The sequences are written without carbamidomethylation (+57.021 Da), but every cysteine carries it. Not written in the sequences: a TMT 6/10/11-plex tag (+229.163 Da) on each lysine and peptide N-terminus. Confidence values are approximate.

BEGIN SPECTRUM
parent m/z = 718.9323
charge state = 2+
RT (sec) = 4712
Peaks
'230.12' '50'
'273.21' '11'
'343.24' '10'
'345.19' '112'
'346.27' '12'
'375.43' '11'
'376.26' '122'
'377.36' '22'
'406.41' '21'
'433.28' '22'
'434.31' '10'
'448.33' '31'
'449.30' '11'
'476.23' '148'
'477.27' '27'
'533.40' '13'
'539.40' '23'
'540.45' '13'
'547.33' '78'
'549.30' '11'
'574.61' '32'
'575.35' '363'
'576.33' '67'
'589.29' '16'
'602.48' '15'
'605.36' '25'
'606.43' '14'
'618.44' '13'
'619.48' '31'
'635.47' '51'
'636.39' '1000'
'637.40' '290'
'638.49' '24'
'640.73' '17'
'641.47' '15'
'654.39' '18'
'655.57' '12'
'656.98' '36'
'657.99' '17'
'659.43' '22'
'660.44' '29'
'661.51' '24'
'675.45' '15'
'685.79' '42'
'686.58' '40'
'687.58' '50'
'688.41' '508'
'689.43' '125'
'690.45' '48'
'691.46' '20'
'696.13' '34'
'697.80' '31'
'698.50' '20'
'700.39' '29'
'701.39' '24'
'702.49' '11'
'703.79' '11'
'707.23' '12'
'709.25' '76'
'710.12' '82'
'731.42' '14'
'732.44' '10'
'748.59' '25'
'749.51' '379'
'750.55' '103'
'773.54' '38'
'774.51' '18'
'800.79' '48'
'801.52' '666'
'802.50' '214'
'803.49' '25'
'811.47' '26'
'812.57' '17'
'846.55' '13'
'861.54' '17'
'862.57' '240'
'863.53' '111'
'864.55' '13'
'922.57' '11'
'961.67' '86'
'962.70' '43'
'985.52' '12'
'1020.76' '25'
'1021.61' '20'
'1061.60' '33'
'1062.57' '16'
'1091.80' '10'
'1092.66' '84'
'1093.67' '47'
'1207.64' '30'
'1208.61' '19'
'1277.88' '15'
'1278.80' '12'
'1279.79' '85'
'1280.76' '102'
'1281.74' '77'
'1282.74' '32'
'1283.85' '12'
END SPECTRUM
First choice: DMVILPYK - 99%
Elemental formula: C62[13C]8H115N11[15N]2O16S
Explained intensity: 75%
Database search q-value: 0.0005
Protein match: Glucose-6-phosphate isomerase (pgi, Q31LL0)
Protein positions: 299-306
Organism: Synechococcus elongatus
Precursor neutral mass: 1435.850 Da
Residues whose order the peaks leave open: none
Ion assignments: 345.19 is b1, 376.26 is y1, 377.36 is y1 13C, 448.33 is a2, 476.23 is b2, 477.27 is b2 13C, 539.40 is y2, 547.33 is a3, 575.35 is b3, 576.33 is b3 13C, 636.39 is y3, 637.40 is y3 13C, 660.44 is a4, 688.41 is b4, 689.43 is b4 13C, 710.12 is precursor-H2O²⁺, 749.51 is y4, 750.55 is y4 13C, 773.54 is a5, 801.52 is b5, 802.50 is b5 13C, 862.57 is y5, 863.53 is y5 13C, 961.67 is y6, 962.70 is y6 13C, 1061.60 is b7, 1062.57 is b7 13C, 1092.66 is y7, 1093.67 is y7 13C

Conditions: In terms of species, the sample is from Synechococcus elongatus PCC 7942 = FACHB-805. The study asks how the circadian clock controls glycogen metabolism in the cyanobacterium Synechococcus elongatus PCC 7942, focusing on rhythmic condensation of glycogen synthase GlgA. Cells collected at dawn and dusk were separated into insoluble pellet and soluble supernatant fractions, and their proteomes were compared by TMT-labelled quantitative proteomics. Sample conditions: strain: PCC 7942; time: dusk; extract: insoluble pellet fraction. Protein digestion was performed with trypsin. MS2 spectra: CID, acquired on Orbitrap Fusion Lumos. Fragment m/z values are accurate only to about 0.5.